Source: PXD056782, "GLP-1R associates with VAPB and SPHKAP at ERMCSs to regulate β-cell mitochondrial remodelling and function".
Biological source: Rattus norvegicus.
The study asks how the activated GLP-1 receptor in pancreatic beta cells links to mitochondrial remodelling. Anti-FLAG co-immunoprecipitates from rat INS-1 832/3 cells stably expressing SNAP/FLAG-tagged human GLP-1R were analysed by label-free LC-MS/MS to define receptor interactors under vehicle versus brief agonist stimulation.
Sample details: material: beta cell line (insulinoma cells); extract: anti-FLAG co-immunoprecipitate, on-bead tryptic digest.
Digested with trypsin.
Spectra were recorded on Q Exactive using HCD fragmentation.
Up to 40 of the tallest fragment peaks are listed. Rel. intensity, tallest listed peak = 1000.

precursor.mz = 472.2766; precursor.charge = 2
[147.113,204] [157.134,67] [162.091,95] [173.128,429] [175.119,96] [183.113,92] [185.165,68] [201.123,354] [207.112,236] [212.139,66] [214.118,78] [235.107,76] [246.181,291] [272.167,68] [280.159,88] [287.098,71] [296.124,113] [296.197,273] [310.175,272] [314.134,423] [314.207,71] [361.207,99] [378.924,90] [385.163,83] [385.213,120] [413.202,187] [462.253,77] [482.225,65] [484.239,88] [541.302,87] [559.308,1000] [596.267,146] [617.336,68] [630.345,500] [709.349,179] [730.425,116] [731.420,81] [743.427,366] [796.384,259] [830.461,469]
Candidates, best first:
#1 LSLAPTDVK [99%]
PTMs: none
Formula: C42H74N10O14
Precursor mass error: +0.1 ppm
Intensity explained: 67%
Backbone bonds with an ion: 8 of 8
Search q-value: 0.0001
Annotation: 147.11 (y1), 246.18 (y2), 361.21 (y3), 462.25 (y4), 559.31 (y5), 280.16 (y5 2+), 630.35 (y6), 743.43 (y7), 830.46 (y8), 201.12 (b2), 314.21 (b3), 541.30 (y5-H2O), 183.11 (b2-H2O), 296.20 (b3-H2O), 173.13 (a2), 296.12 (internal PTD-H2O), 314.13 (internal PTD), 413.20 (internal PTDV)